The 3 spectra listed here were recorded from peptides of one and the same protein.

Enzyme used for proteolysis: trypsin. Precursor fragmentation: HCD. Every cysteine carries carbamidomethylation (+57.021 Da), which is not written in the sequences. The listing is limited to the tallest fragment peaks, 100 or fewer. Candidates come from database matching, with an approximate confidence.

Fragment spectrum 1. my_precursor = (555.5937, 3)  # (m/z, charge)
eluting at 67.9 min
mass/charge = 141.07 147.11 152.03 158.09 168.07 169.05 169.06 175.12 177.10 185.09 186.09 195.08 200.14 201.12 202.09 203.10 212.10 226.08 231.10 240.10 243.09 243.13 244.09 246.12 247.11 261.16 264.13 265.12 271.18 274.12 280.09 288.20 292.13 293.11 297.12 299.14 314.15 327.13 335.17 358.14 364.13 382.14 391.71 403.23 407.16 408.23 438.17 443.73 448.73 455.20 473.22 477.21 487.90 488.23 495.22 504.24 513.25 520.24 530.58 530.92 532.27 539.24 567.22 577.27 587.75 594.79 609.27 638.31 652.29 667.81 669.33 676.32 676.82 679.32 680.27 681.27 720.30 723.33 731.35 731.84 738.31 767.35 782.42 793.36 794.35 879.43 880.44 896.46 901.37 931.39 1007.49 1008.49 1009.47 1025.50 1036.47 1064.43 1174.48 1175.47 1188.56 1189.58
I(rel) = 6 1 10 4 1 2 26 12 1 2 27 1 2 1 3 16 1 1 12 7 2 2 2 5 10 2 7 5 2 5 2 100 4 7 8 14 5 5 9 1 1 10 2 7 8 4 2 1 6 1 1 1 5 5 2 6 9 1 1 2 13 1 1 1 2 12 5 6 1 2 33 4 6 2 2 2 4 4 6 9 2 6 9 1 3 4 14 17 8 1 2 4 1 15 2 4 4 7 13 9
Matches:
- GQQYYENLHEDIR | confident
Identified fragments:
m/z 158.09: a2
m/z 169.06: b2-NH3
m/z 175.12: y1
m/z 186.09: b2
m/z 226.08: EN-H2O internal
m/z 244.09: EN internal
m/z 264.13: QY-CO internal
m/z 265.12: YE-CO internal
m/z 271.18: y2-NH3
m/z 288.20: y2
m/z 292.13: QY internal
m/z 293.11: YE internal
m/z 297.12: b3-NH3
m/z 299.14: YY-CO internal
m/z 314.15: b3
m/z 327.13: YY internal
m/z 335.17: y5++
m/z 364.13: HED-H2O internal
m/z 382.14: HED internal
m/z 391.71: y6++
m/z 403.23: y3
m/z 407.16: YEN internal
m/z 448.73: y7++
m/z 455.20: QYY internal
m/z 477.21: b4
m/z 495.22: LHED internal
m/z 504.24: y8-H2O++
m/z 513.25: y8++
m/z 520.24: YENL internal
m/z 532.27: y4
m/z 594.79: y9++
m/z 669.33: y5
m/z 676.32: y10++
m/z 676.82: y10++ iso1
m/z 731.35: y11-H2O++
m/z 731.84: y11-NH3++
m/z 782.42: y6
m/z 879.43: y7-NH3
m/z 896.46: y7
m/z 1007.49: y8-H2O
m/z 1025.50: y8
m/z 1188.56: y9

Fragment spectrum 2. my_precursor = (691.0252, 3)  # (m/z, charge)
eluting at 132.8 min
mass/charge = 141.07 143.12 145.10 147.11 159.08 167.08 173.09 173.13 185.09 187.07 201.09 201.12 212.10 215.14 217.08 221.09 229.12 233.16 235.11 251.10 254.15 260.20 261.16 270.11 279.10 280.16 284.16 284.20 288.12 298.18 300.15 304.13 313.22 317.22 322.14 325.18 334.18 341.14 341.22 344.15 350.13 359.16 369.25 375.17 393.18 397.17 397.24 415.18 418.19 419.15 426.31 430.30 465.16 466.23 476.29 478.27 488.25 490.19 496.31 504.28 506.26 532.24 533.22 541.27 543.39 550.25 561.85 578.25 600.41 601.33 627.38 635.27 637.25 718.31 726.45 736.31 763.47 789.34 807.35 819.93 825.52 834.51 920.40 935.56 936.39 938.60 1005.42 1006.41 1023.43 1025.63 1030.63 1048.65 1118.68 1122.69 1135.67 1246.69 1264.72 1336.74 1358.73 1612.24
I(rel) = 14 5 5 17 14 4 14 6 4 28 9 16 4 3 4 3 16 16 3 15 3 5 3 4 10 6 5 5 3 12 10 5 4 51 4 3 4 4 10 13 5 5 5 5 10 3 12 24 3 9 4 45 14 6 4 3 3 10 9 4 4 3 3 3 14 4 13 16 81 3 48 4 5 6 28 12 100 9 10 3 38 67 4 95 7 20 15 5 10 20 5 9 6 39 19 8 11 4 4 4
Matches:
- ADIDYGTAESLTAYGIIGLK | confident
Identified fragments:
m/z 145.10: TA-CO internal
m/z 147.11: y1
m/z 159.08: a2
m/z 173.09: TA internal
m/z 173.13: SL-CO internal
m/z 187.07: b2
m/z 201.09: AE internal
m/z 201.12: SL internal
m/z 215.14: LT internal
m/z 217.08: ES internal
m/z 221.09: YG internal
m/z 229.12: DI internal
m/z 235.11: AY internal
m/z 251.10: DY-CO internal
m/z 260.20: y2
m/z 270.11: AES-H2O internal
m/z 279.10: DY internal
m/z 284.20: GII internal
m/z 288.12: AES internal
m/z 300.15: b3
m/z 304.13: YGT-H2O internal
m/z 317.22: y3
m/z 322.14: YGT internal
m/z 334.18: YGI internal
m/z 341.22: GIIG internal
m/z 344.15: DID internal
m/z 359.16: GTAE internal
m/z 393.18: YGTA internal
m/z 397.17: b4-H2O
m/z 415.18: b4
m/z 430.30: y4
m/z 543.39: y5
m/z 550.25: a5
m/z 578.25: b5
m/z 600.41: y6
m/z 635.27: b6
m/z 718.31: b7-H2O
m/z 736.31: b7
m/z 763.47: y7
m/z 789.34: b8-H2O
m/z 807.35: b8
m/z 819.93: y16-H2O++
m/z 834.51: y8
m/z 935.56: y9
m/z 936.39: b9
m/z 1005.42: b10-H2O
m/z 1023.43: b10
m/z 1030.63: y10-H2O
m/z 1048.65: y10
m/z 1135.67: y11
m/z 1246.69: y12-H2O
m/z 1264.72: y12
Probable co-eluting peptide: IFPSLVVPLEIR [z=2] - b2 261.16, y5 627.38, y6 726.45, y7 825.52, y9 1025.63, y10 1122.69

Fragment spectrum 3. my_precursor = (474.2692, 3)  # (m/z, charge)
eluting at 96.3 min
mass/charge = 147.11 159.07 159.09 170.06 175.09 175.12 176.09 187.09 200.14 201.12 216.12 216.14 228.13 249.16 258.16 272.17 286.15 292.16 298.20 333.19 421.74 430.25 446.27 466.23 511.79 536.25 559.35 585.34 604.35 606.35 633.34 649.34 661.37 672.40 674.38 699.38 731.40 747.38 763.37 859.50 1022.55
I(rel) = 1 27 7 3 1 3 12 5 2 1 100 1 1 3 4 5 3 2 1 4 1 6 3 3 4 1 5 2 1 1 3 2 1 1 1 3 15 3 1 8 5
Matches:
- VWIYKGDILSAR | confident
Identified fragments:
m/z 159.09: immonium W
m/z 175.12: y1
m/z 258.16: a2
m/z 286.15: b2
m/z 333.19: y3
m/z 421.74: y8-NH3++
m/z 430.25: y8++
m/z 446.27: y4
m/z 511.79: y9++
m/z 559.35: y5
m/z 661.37: y11++
m/z 674.38: y6
m/z 731.40: y7
m/z 859.50: y8
m/z 1022.55: y9

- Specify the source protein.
  Small ribosomal subunit protein uS3 (rpsC, Q6MJ20, Bdellovibrio bacteriovorus).

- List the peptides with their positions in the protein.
  GQQYYENLHEDIR (26-38), ADIDYGTAESLTAYGIIGLK (180-199), VWIYKGDILSAR (200-211).

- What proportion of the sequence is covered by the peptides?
  20% of the protein: 45 of 221 residues.